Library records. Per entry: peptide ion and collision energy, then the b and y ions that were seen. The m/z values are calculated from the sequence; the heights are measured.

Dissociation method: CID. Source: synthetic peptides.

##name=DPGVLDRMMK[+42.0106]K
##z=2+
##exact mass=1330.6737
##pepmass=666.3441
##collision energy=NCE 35
peak_mz	rel. int.	label
317.218	10	y2
482.261	20	b5
560.304	70	y9++
593.291	10	b10++
597.288	10	b6
608.831	999	y10++
735.400	40	y5
850.427	10	y6
963.511	30	y7
1015.470	10	b9
1185.575	20	b10

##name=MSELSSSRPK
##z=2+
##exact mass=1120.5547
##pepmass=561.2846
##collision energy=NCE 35
peak_mz	rel. int.	label
219.080	70	b2
244.166	110	y2
331.185	70	y6++
348.122	260	b3
387.727	70	y7++
400.267	70	y3
452.248	210	y8++
461.206	100	b4
487.299	170	y4
488.232	40	b9++
495.764	360	y9++
548.238	40	b5
574.331	360	y5
661.363	999	y6
774.447	370	y7
878.404	220	b8
903.489	130	y8
990.521	80	y9

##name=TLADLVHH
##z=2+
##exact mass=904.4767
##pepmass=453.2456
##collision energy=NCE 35
peak_mz	rel. int.	label
156.077	40	y1
215.139	320	b2
286.176	60	b3
293.136	30	y2
346.180	150	y6++
375.711	20	b7++
392.204	90	y3
401.203	60	b4
402.722	70	y7++
505.288	90	y4
514.287	40	b5
613.356	20	b6
620.315	220	y5
691.352	999	y6
750.414	70	b7

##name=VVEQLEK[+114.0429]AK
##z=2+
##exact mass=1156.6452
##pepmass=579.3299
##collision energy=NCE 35
peak_mz	rel. int.	label
199.144	250	b2
218.150	110	y2
328.187	120	b3
351.711	20	y5++
415.740	20	y6++
456.245	140	b4
460.288	509	y3
480.261	539	y7++
506.277	20	b8++
529.796	330	y8++
569.329	360	b5
589.330	789	y4
698.372	160	b6
702.414	609	y5
830.473	529	y6
940.510	130	b7
959.516	999	y7
1011.547	240	b8
1058.584	30	y8

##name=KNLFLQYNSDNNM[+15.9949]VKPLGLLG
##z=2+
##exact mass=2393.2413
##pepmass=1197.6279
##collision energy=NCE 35
peak_mz	rel. int.	label
503.298	154	b4
569.366	999	y6
616.382	307	b5
697.461	615	y7
726.349	77	b12++
744.440	307	b6
796.529	154	y8
907.504	384	b7
943.565	77	y9
961.975	77	b16++
1018.517	307	b17++
1020.017	230	y18++
1021.547	307	b8
1057.607	154	y10
1103.570	384	b19++
1108.579	307	b9
1171.650	692	y11
1223.605	615	b10
1286.677	154	y12
1337.648	154	b11
1373.709	230	y13
1451.691	154	b12
1487.752	307	y14
1650.816	307	y15
1697.795	307	b14
1778.874	77	y16
1825.890	307	b15

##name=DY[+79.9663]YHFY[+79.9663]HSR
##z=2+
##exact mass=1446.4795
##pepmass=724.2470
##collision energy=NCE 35
peak_mz	rel. int.	label
262.151	60	y2
359.064	150	b2
395.158	10	y5++
399.210	120	y3
463.687	210	y6++
522.127	90	b3
545.219	450	y7++
593.675	30	b7++
637.191	30	b8++
642.240	440	y4
659.186	320	b4
666.734	999	y8++
789.308	709	y5
806.255	270	b5
926.367	350	y6
1049.284	130	b6
1089.430	30	y7
1186.343	90	b7
1273.375	20	b8